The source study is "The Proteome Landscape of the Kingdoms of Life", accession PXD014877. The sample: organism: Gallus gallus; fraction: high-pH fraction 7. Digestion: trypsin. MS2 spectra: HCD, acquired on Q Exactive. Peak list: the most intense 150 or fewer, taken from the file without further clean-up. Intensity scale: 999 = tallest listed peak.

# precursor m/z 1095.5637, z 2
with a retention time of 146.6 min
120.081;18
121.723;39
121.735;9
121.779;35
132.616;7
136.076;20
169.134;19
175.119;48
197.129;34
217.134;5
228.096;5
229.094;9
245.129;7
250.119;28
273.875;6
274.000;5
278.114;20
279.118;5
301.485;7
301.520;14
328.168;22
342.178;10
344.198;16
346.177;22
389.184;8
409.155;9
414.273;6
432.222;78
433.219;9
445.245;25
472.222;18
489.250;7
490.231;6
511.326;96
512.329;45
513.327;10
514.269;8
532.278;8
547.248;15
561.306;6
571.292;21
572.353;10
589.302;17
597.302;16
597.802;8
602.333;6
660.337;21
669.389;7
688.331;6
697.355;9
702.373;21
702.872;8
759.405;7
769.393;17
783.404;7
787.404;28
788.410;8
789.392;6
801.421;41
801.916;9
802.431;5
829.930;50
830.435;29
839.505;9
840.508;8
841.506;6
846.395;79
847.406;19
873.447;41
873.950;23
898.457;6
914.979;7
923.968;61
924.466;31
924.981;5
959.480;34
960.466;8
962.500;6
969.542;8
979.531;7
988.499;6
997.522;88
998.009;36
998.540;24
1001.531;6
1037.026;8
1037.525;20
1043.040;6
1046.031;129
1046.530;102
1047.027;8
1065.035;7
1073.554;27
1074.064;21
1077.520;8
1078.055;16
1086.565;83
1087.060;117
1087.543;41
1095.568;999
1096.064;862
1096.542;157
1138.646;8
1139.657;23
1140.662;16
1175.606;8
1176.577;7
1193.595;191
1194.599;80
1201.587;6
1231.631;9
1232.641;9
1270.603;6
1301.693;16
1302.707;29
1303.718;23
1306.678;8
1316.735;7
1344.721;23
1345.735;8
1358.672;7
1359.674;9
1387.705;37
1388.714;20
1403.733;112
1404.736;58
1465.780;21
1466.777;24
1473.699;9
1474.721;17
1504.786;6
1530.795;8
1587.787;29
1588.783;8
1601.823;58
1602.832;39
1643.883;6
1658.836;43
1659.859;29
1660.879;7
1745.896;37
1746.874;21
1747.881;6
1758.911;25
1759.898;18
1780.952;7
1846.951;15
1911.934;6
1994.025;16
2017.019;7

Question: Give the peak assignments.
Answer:
- F immonium, 120.081
- a2, 169.134
- y1, 175.119
- b2, 197.129
- PF-28 internal, 217.134
- PF internal, 245.129
- PFT-18 internal, 328.168
- b3, 344.198
- PFT internal, 346.177
- y3, 432.222
- b4, 445.245
- PFTSG internal, 490.231
- b5-18, 514.269
- b5, 532.278
- y4, 547.248
- a6, 561.306
- b6-18, 571.292
- b6, 589.302
- y10^2+, 597.302
- y10^2+ M+1, 597.802
- y5, 660.337
- y12^2+, 702.373
- y12^2+ M+1, 702.872
- a8, 759.405
- b8-18, 769.393
- b8, 787.404
- b8 M+1, 788.410
- y14^2+, 801.421
- y14^2+ M+1, 801.916
- y15^2+, 829.930
- y15^2+ M+1, 830.435
- y7, 846.395
- y7 M+1, 847.406
- y16^2+, 873.447
- y16^2+ M+1, 873.950
- y17^2+, 923.968
- y17^2+ M+1, 924.466
- y8, 959.480
- b10-18, 979.531
- y18-18^2+, 988.499
- y19-18^2+, 1037.026
- y19-17^2+, 1037.525
- y19^2+, 1046.031
- y19^2+ M+1, 1046.530
- y19^2+ M+2, 1047.027
- p-18^2+, 1086.565
- p-18^2+ M+1, 1087.060
- p^2+, 1095.568
- p^2+ M+1, 1096.064
- y10-17, 1176.577
- y10, 1193.595
- y10 M+1, 1194.599
- y11, 1306.678
- a13, 1316.735
- b13, 1344.721
- b13 M+1, 1345.735
- y12, 1403.733
- y12 M+1, 1404.736
- y13, 1504.786
- b15, 1530.795
- y14, 1601.823
- y14 M+1, 1602.832
- b16, 1643.883
- y15, 1658.836
- y16, 1745.896
- b17, 1758.911
- y17, 1846.951
- y18, 1994.025

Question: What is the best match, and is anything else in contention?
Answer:
1) VPFTSGPTPLPHLGELDQER [99%]

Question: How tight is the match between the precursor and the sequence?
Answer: Theoretical m/z 1095.5631; mass error +0.5 ppm.